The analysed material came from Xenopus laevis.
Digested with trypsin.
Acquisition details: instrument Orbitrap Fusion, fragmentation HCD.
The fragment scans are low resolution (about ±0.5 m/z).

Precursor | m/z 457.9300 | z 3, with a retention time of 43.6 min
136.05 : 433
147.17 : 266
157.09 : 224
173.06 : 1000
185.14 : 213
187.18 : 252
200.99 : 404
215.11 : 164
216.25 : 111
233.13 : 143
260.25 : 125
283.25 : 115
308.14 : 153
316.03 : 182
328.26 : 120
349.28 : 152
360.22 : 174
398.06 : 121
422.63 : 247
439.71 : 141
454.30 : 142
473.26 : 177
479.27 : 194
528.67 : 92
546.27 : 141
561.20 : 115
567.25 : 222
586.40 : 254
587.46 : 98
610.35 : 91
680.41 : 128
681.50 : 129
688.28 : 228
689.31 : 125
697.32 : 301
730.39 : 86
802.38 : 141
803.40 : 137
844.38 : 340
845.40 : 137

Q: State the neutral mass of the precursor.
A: Computed: 1370.768 Da. Method: (m/z − 1.00728) × 3.

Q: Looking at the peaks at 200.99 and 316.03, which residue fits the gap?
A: The difference is 115.04, which corresponds to aspartate (D), residue mass 115.03.

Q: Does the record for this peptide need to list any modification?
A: No, none to report.

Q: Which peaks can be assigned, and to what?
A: 173.06 a2, 200.99 b2, 316.03 b3, 349.28 y6++, 360.22 y3, 422.63 y7++, 473.26 y4, 479.27 y8++, 528.67 y9++, 586.40 y10++, 610.35 y5, 697.32 y6, 844.38 y7, 845.40 y7 iso1

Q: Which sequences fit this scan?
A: {"SLDVIFSHIKGR": "near certain"}

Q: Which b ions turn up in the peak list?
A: b2 and b3.

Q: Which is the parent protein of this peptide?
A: Kinesin-like protein (XB5953084.L, A0A8J0VK45), residues 190 to 201; the same sequence is also encoded elsewhere (other genes: 2).

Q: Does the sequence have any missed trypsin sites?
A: The enzyme failed to cut after K10, giving a count of 1.

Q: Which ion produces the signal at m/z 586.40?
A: The peak at m/z 586.40 belongs to y10++, i.e. the last 10 residues (DVIFSHIKGR), charge 2+.